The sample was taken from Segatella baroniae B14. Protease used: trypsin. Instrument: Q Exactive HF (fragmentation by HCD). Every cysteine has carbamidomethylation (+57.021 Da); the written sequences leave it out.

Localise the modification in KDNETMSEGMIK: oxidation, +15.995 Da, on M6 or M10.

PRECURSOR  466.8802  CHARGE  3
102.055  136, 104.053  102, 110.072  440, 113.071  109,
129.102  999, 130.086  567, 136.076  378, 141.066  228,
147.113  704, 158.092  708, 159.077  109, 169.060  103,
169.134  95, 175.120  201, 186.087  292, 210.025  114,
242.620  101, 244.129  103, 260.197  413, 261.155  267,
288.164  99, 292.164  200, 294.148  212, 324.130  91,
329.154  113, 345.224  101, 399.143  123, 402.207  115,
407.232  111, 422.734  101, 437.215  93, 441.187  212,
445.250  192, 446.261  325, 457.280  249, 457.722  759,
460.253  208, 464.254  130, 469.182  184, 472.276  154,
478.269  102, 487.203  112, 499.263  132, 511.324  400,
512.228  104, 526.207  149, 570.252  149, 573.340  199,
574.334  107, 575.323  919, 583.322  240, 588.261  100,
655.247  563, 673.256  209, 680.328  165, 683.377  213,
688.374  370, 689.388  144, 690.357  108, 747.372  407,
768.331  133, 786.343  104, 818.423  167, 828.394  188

Localization to M10 is in line with y3 at 407.232, y4 at 464.254 and y6 at 680.328; localization to M6 is not. Modification site M10, peptide KDNETMSEGM(+15.99)IK.

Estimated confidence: 0.99
Fragment assignments: 102.06 (Imm-E), 104.05 (Imm-M), 129.10 (y1-H2O), 130.09 (y1-NH3), 147.11 (y1), 244.13 (b2), 260.20 (y2), 407.23 (y3), 464.25 (y4), 512.23 (y9-H2O^2), 570.25 (b5-H2O), 588.26 (b5), 680.33 (y6)
Apparently also in the isolation window: NAGDPALM(+15.99)K, charge 2, m/z 466.73; its peaks: 186.09 (b2), 294.15 (y2), 478.27 (y4), 575.32 (y5), 747.37 (y7), 786.34 (b8)